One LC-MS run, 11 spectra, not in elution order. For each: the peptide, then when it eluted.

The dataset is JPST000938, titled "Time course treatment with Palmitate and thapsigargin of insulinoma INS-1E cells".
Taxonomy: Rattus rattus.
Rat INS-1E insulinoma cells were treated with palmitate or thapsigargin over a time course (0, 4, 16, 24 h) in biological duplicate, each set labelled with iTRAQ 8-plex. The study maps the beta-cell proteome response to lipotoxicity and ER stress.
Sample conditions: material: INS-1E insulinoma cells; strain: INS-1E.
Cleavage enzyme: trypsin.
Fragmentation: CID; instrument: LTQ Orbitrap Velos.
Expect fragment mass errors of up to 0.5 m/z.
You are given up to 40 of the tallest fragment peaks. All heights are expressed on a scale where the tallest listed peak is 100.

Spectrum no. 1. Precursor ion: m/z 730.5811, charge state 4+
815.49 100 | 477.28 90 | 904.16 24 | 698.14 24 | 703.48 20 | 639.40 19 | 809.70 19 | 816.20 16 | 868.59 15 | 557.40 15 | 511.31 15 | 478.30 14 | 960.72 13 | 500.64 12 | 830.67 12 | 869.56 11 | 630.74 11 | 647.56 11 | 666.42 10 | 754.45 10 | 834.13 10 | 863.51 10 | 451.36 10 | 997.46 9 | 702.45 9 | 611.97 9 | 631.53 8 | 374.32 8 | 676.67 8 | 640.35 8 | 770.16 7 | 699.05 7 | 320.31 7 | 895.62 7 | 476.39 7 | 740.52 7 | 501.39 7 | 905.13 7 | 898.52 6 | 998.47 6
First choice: [iTRAQ8plex]-GDPEC[Carbamidomethyl]HLFYNEQQENDGAHAQR
Est. probability: 99%
Could also be: n/a
Labelled peaks: 815.49 y20+++, 477.28 b2+, 904.16 y15++, 703.48 b4+, 639.40 y6+, 868.59 y8+, 511.31 y4+, 478.30 b2+ M+1, 960.72 y16++, 830.67 y14++, 754.45 y7+, 834.13 b11++, 863.51 b5+, 997.46 y9+, 374.32 y3+, 640.35 y6+ M+1, 320.31 y6++, 998.47 y9+ M+1
Recorded at 41.8 min

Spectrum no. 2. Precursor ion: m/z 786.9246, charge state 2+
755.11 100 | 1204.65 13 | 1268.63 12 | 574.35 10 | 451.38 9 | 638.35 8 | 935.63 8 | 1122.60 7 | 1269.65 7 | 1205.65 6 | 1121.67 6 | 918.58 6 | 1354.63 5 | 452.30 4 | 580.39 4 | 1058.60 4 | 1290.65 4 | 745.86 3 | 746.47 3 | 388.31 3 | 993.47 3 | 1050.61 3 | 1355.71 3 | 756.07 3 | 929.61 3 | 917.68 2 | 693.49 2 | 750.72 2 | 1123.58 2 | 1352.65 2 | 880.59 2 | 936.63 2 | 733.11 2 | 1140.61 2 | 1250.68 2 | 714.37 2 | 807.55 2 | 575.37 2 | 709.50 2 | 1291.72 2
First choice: [iTRAQ8plex]-M[Oxidation]ADQNLEK[iTRAQ8plex]
Est. probability: 99%
Could also be: n/a
Labelled peaks: 451.38 y1+, 638.35 b3+, 935.63 y5+, 1122.60 b7+, 1121.67 y7+, 918.58 y5-NH3+, 452.30 b1+, 580.39 y2+, 993.47 b6+, 1050.61 y6+, 917.68 y5-H2O+, 693.49 y3+, 1123.58 b7+ M+1, 880.59 b5+, 936.63 y5+ M+1, 807.55 y4+
Recorded at 14.9 min

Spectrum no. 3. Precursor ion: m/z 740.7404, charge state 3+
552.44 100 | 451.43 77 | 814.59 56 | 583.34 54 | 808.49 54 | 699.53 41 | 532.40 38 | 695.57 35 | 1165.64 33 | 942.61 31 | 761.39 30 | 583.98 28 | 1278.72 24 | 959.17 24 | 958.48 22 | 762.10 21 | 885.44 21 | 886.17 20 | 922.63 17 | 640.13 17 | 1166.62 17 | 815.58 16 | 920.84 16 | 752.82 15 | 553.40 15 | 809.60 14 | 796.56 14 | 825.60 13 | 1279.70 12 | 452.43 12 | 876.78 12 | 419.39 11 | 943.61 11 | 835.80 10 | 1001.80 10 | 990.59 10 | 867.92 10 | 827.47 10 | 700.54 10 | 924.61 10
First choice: [iTRAQ8plex]-NLYINNELQDFTK[iTRAQ8plex]
Est. probability: 99%
Could also be: n/a
Labelled peaks: 552.44 y2+, 451.43 y1+, 814.59 y4+, 583.34 b7++, 808.49 b4+, 699.53 y3+, 532.40 b2+, 695.57 b3+, 1165.64 b7+, 942.61 y5+, 761.39 b10++, 1278.72 b8+, 885.44 b12++, 922.63 b5+, 640.13 b8++, 1166.62 b7+ M+1, 815.58 y4+ M+1, 553.40 y2+ M+1, 809.60 b4+ M+1, 796.56 y4-H2O+, 1279.70 b8+ M+1, 452.43 y1+ M+1, 876.78 b12-H2O++, 419.39 b1+, 943.61 y5+ M+1, 700.54 y3+ M+1, 924.61 y5-H2O+
Recorded at 69.2 min

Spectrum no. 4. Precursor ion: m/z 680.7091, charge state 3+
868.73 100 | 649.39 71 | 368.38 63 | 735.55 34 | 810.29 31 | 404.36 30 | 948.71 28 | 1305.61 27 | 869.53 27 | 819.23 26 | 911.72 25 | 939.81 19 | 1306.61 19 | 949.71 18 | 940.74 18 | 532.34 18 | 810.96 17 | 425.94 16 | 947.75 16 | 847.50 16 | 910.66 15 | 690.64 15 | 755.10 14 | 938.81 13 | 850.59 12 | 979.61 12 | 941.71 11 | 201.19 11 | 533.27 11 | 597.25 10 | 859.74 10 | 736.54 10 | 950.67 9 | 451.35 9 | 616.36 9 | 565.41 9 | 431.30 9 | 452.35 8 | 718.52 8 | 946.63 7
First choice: [iTRAQ8plex]-VQEGETIEDGAK[iTRAQ8plex]R
Est. probability: 99%
Could also be: n/a
Labelled peaks: 368.38 y4++, 735.55 y4+, 404.36 b1+, 1305.61 b9+, 819.23 y12++, 1306.61 b9+ M+1, 532.34 b2+, 425.94 y5++, 847.50 b5+, 690.64 y10++, 755.10 y11++, 850.59 y5+, 979.61 y6+, 597.25 y8++, 736.54 y4+ M+1
Recorded at 38.5 min

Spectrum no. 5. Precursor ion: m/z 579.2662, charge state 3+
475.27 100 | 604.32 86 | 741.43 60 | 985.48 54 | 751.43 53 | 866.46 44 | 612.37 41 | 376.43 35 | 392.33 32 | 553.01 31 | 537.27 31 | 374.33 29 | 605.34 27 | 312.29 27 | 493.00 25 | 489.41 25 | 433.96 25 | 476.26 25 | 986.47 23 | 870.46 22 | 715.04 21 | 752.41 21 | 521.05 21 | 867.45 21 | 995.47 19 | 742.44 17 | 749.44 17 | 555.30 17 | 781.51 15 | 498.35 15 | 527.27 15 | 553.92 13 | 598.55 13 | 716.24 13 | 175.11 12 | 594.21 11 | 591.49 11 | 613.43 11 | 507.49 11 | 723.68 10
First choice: [iTRAQ8plex]-SYGEEDFEYHR
Est. probability: 99%
Could also be: n/a
Labelled peaks: 475.27 y3+, 604.32 y4+, 741.43 b4+, 985.48 b6+, 751.43 y5+, 866.46 y6+, 612.37 b3+, 376.43 y5++, 392.33 b1+, 537.27 b2-H2O+, 605.34 y4+ M+1, 312.29 y2+, 489.41 y7-H2O++, 433.96 y6++, 476.26 y3+ M+1, 986.47 b6+ M+1, 870.46 b5+, 752.41 y5+ M+1, 867.45 y6+ M+1, 995.47 y7+, 742.44 b4+ M+1, 555.30 b2+, 781.51 b10++, 498.35 y7++, 527.27 a2+, 175.11 y1+, 591.49 y9++, 613.43 b3+ M+1
Recorded at 41.1 min

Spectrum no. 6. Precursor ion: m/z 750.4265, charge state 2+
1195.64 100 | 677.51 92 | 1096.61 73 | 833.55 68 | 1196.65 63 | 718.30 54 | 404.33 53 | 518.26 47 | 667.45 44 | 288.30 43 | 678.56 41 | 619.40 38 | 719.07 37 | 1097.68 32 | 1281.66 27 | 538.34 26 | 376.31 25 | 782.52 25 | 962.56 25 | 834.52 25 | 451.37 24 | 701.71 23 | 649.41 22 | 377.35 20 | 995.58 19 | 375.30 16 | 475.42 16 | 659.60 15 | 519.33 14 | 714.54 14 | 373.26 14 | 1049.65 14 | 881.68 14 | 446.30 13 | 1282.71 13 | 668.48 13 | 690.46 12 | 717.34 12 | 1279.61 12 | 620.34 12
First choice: [iTRAQ8plex]-VTNVDESK[iTRAQ8plex]
Est. probability: 99%
Could also be: n/a
Labelled peaks: 1096.61 y7+, 833.55 b5+, 404.33 b1+, 667.45 y3+, 619.40 b3+, 1097.68 y7+ M+1, 538.34 y2+, 376.31 a1+, 782.52 y4+, 962.56 b6+, 834.52 b5+ M+1, 451.37 y1+, 649.41 y3-H2O+, 995.58 y6+, 1049.65 b7+, 881.68 y5+, 668.48 y3+ M+1, 690.46 a4+, 620.34 b3+ M+1
Recorded at 17.7 min

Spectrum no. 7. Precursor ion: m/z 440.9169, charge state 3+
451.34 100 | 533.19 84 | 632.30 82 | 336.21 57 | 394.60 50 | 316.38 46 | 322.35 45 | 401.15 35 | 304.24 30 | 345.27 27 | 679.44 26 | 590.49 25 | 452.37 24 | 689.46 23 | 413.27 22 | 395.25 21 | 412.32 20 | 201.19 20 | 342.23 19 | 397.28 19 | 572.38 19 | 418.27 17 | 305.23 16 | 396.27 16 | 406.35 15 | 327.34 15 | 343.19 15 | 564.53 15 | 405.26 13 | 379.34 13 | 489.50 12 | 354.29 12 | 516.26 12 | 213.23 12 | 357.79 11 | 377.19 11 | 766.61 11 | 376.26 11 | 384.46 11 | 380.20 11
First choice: [iTRAQ8plex]-LATVVNDER
Est. probability: 98%
Could also be: n/a
Labelled peaks: 533.19 y4+, 632.30 y5+, 336.21 b4-H2O++, 394.60 b5++, 316.38 y5++, 401.15 y3-H2O+, 304.24 y2+, 345.27 b4++, 590.49 b3+, 689.46 b4+, 572.38 b3-H2O+, 418.27 b1+
Recorded at 51.5 min

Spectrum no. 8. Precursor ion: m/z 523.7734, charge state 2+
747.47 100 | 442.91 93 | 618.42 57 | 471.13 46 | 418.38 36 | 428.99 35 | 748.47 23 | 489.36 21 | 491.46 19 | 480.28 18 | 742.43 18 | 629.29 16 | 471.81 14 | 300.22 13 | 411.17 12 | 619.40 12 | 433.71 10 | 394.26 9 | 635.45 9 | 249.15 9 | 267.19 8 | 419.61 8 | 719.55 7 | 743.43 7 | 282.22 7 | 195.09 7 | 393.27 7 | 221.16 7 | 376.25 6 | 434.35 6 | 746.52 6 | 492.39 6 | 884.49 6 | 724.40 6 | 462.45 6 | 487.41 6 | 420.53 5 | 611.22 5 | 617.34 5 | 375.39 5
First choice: [iTRAQ8plex]-LAEEHGS
Est. probability: 99%
Could also be: n/a
Labelled peaks: 747.47 b4+, 442.91 b5++, 618.42 b3+, 418.38 b1+, 748.47 b4+ M+1, 489.36 b2+, 629.29 y6+, 300.22 y3+, 411.17 y4-H2O+, 619.40 b3+ M+1, 719.55 a4+, 282.22 y3-H2O+, 884.49 b5+, 611.22 y6-H2O+
Recorded at 12.5 min

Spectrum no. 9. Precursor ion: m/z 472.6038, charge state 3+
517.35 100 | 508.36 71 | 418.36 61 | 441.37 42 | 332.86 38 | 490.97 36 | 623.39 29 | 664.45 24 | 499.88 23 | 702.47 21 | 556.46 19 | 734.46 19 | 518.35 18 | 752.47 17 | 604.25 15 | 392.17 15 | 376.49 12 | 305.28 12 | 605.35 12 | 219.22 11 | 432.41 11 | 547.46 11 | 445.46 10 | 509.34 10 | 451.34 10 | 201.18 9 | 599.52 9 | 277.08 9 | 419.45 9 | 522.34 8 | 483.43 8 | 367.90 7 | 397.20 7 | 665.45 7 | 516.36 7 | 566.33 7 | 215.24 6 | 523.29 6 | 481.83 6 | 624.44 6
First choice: [iTRAQ8plex]-LVM[Oxidation]EDGK[iTRAQ8plex]
Est. probability: 99%
Could also be: n/a
Labelled peaks: 517.35 b2+, 508.36 y2+, 418.36 b1+, 441.37 y5-H2O++, 332.86 b3++, 490.97 y6-H2O++, 623.39 y3+, 664.45 b3+, 499.88 y6++, 734.46 y4-H2O+, 518.35 b2+ M+1, 752.47 y4+, 509.34 y2+ M+1, 451.34 y1+, 419.45 b1+ M+1, 483.43 b6++, 367.90 y4-H2O++, 397.20 b4++, 665.45 b3+ M+1, 624.44 y3+ M+1
Recorded at 28.2 min

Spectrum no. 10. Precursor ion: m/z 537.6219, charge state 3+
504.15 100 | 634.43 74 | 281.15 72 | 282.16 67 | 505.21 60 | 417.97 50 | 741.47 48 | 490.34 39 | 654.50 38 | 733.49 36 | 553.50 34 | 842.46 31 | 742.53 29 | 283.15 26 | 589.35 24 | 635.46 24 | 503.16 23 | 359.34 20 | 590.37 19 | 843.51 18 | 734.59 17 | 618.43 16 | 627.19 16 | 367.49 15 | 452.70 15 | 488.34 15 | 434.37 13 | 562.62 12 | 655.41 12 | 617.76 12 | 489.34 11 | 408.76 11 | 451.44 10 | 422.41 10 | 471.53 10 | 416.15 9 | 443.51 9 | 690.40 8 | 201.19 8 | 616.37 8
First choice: [iTRAQ8plex]-ETVVTSTTEPSR
Est. probability: 99%
Could also be: n/a
Labelled peaks: 634.43 b3+, 733.49 b4+, 553.50 b8-H2O++, 589.35 y5+, 635.46 b3+ M+1, 359.34 y3+, 734.59 b4+ M+1, 627.19 b9++, 488.34 y4+, 434.37 b1+, 562.62 b8++, 690.40 y6+, 616.37 b3-H2O+
Recorded at 24.5 min

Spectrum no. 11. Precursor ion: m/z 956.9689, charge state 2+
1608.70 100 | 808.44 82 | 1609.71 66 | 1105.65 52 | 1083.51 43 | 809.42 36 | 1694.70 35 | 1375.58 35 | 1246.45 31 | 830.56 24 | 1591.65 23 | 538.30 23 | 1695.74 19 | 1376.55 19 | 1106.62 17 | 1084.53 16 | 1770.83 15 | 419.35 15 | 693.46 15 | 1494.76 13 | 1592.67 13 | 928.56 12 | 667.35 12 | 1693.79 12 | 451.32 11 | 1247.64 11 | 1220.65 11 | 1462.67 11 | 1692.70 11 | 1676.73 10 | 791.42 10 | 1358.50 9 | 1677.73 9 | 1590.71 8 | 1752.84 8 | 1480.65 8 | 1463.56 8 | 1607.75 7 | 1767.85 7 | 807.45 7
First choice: [iTRAQ8plex]-NC[Carbamidomethyl]NDFQYESK[iTRAQ8plex]
Est. probability: 99%
Could also be: n/a
Labelled peaks: 808.44 b4+, 1105.65 y6+, 1083.51 b6+, 809.42 b4+ M+1, 1375.58 b8+, 1246.45 b7+, 830.56 y4+, 538.30 y2+, 1376.55 b8+ M+1, 1106.62 y6+ M+1, 1084.53 b6+ M+1, 419.35 b1+, 693.46 b3+, 1494.76 y9+, 667.35 y3+, 451.32 y1+, 1247.64 b7+ M+1, 1220.65 y7+, 1462.67 b9+, 791.42 b4-NH3+, 1358.50 b8-NH3+, 1463.56 b9+ M+1
Recorded at 36.2 min